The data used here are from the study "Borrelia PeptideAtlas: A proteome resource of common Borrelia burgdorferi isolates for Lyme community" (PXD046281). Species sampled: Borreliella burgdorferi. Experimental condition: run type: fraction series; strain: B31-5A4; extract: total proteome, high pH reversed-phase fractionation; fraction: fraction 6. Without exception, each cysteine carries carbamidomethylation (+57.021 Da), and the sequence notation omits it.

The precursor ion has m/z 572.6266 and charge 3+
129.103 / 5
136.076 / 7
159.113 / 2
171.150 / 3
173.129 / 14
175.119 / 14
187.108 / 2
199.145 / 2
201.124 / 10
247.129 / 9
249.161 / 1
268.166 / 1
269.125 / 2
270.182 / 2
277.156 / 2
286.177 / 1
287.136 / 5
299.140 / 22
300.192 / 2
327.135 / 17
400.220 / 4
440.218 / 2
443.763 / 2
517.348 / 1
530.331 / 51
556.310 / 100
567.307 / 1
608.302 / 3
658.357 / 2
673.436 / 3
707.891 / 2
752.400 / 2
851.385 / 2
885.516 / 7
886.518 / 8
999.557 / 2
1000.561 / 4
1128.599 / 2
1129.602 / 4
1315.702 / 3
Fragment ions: -
Candidates, best first: no reliable match
Observed mass: 1714.858 Da